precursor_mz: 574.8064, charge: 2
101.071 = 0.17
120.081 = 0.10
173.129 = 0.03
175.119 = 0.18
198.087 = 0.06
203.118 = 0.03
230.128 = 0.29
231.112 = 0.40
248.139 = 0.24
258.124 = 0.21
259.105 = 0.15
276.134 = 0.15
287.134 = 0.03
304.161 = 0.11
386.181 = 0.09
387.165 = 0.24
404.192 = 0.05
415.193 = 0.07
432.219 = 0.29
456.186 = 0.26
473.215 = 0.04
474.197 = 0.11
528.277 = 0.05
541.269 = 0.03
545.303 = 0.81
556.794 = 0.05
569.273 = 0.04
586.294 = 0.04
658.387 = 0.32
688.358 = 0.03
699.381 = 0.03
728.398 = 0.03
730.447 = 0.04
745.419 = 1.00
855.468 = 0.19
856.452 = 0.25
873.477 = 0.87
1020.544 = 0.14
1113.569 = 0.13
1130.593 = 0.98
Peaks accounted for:
- y1, 175.119
- y2, 304.161
- y3, 432.219
- y4, 545.303
- y5, 658.387
- y6, 745.419
- y7, 873.477
- y8, 1020.544
- b2, 276.134
- b3, 404.192
- y2-NH3, 287.134
- y3-NH3, 415.193
- y4-NH3, 528.277
- y6-NH3, 728.398
- y7-H2O, 855.468
- y7-NH3, 856.452
- b2-H2O, 258.124
- b2-NH3, 259.105
- b3-H2O, 386.181
- b3-NH3, 387.165
- b4-H2O, 473.215
- b4-NH3, 474.197
- b5-H2O, 586.294
- b6-H2O, 699.381
- a1, 101.071
- a2, 248.139
- immonium F, 120.081
Rank 1: QFQSILQER (99%)
Elemental formula: C50H81N15O16 | Matched intensity: 72% | Precursor neutral mass: 1147.598 Da | Residues the ladder does not order: none

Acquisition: Digested with trypsin. Tandem mass spectra were obtained on Orbitrap Fusion Lumos.